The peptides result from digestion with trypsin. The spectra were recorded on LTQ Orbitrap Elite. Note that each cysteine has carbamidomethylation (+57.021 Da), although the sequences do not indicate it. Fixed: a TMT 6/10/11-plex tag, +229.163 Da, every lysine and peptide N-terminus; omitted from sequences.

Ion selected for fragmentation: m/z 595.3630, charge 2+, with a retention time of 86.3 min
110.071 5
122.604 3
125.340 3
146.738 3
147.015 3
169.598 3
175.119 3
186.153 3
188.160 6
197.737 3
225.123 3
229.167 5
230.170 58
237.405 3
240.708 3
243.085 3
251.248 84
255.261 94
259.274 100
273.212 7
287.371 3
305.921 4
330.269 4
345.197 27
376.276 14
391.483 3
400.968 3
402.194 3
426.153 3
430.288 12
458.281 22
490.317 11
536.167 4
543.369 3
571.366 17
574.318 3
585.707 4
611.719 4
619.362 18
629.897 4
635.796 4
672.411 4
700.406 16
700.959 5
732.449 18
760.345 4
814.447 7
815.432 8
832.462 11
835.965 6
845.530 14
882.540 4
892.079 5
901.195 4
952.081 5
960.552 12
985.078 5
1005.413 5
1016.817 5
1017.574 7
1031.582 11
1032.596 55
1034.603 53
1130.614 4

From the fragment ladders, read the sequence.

Converting the precursor at m/z 595.3630 (2+) to neutral mass gives 1188.711 Da.

y series, reading in from the C-terminus, initial value water plus a proton (19.018):
y1 376.276: +357.258 = K(+229.16)
y? 490.317: +114.041 = perhaps N, or G + G
y? 619.362: +129.045 = E
y? 732.449: +113.087 = L/I
y? 845.530: +113.081 = L/I
Difference between MH+ and the last y ion: 344.19 = D with the terminal +229.16

The b series goes from the N-terminus, and its starting value is a proton (1.007):
b1 345.197: +344.190 = D with the terminal +229.16
b2 458.281: +113.084 = L/I
b3 571.366: +113.085 = L/I
b4 700.406: +129.040 = E
b? 814.447: +114.041 = perhaps N, or G + G
Delta mass, final b ion to full peptide (MH+ minus water): 357.26 = K(+229.16)

Reading, N- to C-terminus: DLLE(114.041 Da)K (unresolved stretches are given as masses). Mass does not tell L from I, so L stands for either.

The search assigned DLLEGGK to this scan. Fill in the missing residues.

114.041 Da is GG, whose residues add up to 114.043.
Whole peptide: calculated 1188.712 Da, measured 1188.711.

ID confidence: 95%
Marked peaks: 230.17: intact tag; 345.20: b1+; 376.28: y1+; 430.29: a2+; 458.28: b2+; 490.32: y3+; 543.37: a3+; 571.37: b3+; 619.36: y4+; 672.41: a4+; 700.41: b4+; 732.45: y5+; 814.45: b6+; 845.53: y6+